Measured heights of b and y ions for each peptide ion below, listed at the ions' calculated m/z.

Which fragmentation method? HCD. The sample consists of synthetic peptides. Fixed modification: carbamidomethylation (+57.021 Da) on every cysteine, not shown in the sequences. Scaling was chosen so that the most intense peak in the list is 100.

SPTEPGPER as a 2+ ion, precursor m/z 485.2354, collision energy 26
175.12;2.7 = y1 / 185.09;9.4 = b2 / 278.15;12.7 = y5++ / 286.14;4.8 = b3 / 393.19;1.0 = y7++ / 401.21;1.3 = y3 /
415.18;24.9 = b4 / 441.72;17.3 = y8++ / 458.24;4.2 = y4 / 512.24;0.5 = b5 / 555.29;100.0 = y5 / 684.33;11.0 = y6 /
785.38;19.5 = y7 / 795.35;1.2 = b8 / 882.43;0.5 = y8

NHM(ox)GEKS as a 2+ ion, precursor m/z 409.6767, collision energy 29
106.05;24.6 = y1 / 234.14;26.4 = y2 / 252.11;100.0 = b2 / 352.66;38.9 = y6++ / 357.16;2.5 = b6++ / 399.14;11.3 = b3 /
420.21;12.7 = y4 / 456.17;14.2 = b4 / 567.24;27.1 = y5 / 585.21;41.1 = b5

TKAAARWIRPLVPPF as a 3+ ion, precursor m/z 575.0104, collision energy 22
166.09;8.3 = y1 / 230.15;5.6 = b2 / 263.14;5.4 = y2 / 360.19;35.8 = y3 / 682.42;100.0 = b12++ / 711.92;2.0 = y12++ /
730.95;4.0 = b13++ / 747.44;31.0 = y13++ / 779.47;1.6 = b14++